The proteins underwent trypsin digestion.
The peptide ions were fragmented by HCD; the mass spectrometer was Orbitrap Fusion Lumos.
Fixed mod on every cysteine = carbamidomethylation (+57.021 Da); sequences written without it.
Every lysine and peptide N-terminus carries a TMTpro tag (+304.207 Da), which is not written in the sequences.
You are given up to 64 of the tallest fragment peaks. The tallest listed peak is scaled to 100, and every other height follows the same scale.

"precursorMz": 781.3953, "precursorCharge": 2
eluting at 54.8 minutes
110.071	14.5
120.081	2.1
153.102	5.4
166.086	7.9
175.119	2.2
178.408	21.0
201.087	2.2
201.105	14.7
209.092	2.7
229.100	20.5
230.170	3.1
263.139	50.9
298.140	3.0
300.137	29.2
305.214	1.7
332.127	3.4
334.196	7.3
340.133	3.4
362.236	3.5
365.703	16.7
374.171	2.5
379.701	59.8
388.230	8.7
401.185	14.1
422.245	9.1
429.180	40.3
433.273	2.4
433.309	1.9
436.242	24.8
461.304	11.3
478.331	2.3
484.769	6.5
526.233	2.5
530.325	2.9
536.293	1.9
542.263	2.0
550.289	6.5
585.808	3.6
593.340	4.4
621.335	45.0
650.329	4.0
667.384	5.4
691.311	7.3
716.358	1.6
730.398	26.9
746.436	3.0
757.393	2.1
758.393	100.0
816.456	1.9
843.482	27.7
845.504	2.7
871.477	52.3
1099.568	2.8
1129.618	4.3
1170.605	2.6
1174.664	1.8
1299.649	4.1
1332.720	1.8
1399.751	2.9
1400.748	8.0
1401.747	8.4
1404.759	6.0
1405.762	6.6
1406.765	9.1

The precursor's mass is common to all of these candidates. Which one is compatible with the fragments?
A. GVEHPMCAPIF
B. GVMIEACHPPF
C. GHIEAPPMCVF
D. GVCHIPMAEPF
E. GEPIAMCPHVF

Option D: GVCHIPMAEPF. How many b and y ions does each candidate match? 3 for A, 7 for B, 2 for C, 16 for D and 2 for E.

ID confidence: 99%
Peak annotations: imm. H = 110.071, imm. F = 120.081, y1+ = 166.086, int AE = 201.087, int PM-CO = 201.105, int PM = 229.100, y2+ = 263.139, int AEP = 298.140, int PMA = 300.137, tag ion = 305.214, int MAE = 332.127, b1+ = 362.236, y3-H2O+ = 374.171, int PMAE = 429.180, a2+ = 433.309, b5++ = 436.242, b2+ = 461.304, b6++ = 484.769, int PMAEP = 526.233, b7++ = 550.289, b8++ = 585.808, a3+ = 593.340, b3+ = 621.335, b9++ = 650.329, y6+ = 691.311, a4+ = 730.398, b4+ = 758.393, a5+ = 843.482, b5+ = 871.477, b7+ = 1099.568, b8+ = 1170.605, b9+ = 1299.649